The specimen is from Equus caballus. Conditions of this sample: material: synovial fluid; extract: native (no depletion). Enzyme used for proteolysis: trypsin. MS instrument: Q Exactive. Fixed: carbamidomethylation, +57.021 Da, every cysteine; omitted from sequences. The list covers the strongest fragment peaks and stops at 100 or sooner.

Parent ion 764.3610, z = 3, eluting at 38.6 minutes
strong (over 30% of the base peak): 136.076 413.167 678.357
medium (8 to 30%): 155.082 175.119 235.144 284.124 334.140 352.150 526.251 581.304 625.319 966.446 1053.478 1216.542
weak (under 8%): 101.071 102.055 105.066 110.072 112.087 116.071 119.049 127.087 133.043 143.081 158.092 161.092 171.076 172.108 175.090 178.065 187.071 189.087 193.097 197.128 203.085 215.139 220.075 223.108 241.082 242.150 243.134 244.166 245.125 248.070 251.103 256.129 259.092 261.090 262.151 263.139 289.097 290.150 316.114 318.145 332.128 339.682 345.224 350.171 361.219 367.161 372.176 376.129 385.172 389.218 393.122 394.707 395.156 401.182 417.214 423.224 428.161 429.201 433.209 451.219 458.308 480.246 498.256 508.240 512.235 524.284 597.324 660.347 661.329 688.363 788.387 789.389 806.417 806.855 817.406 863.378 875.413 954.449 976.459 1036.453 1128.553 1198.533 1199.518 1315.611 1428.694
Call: TSYVPGEEIVYSCQPGYVSR
Match probability: 99%
Alternative assignments: nothing close
Modifications: only the fixed ones; Precursor error: +1.6 ppm; Explained intensity: 85%; Backbone bonds with an ion: 15 of 19; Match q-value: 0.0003; Protein: Beta-2-glycoprotein 1 (APOH, F6Z041); Protein's organism: Equus caballus; Observed mass: 2290.061 Da
Peaks accounted for: y1 +R at 175.12 | y2 +S at 262.15 | y3 +V at 361.22 | y4 +Y at 524.28 | y5 +G at 581.30 | y6 +P at 678.36 | y6++ at 339.68 | y7 +Q at 806.42 | y8 +C at 966.45 | y9 +S at 1053.48 | y10 +Y at 1216.54 | y11 +V at 1315.61 | y12 +I at 1428.69 | b2 +TS at 189.09 | b3 +Y at 352.15 | b4 +V at 451.22 | b8 at 863.38 | b9 +I at 976.46 | y1-NH3 at 158.09 | y2-NH3 at 245.13 | y3-H2O++ at 172.11 | y6-H2O at 660.35 | y6-NH3 at 661.33 | y7-NH3 at 789.39 | y7-H2O++ at 394.71 | y9-NH3 at 1036.45 | y10-H2O at 1198.53 | y10-NH3 at 1199.52 | b2-H2O at 171.08 | b3-H2O at 334.14 | b4-H2O at 433.21 | a2 at 161.09 | a4 at 423.22 | internal-PG-CO at 127.09 | internal-PG at 155.08 | internal-GE at 187.07 | internal-VP at 197.13 | internal-EI-CO at 215.14 | internal-SC-CO at 220.08 | internal-SY-CO at 223.11 | internal-YV-CO at 235.14 | internal-EE-H2O at 241.08 | internal-EI at 243.13 | internal-SC at 248.07 | internal-SY at 251.10 | internal-EE at 259.09 | internal-YV at 263.14 | internal-PGE at 284.12 | internal-CQ at 289.10 | internal-GEE at 316.11 | internal-PGY at 318.15 | internal-SYV at 350.17 | internal-EEI at 372.18 | internal-SCQ at 376.13 | internal-PGEE at 413.17 | internal-YVPG at 417.21 | internal-GEEI at 429.20 | internal-PGEEI at 526.25 | internal-PGEEIV at 625.32 | Imm-Q at 101.07 | Imm-E at 102.06 | Imm-R-NH3 at 112.09 | Imm-C(cam) at 133.04 | Imm-Y at 136.08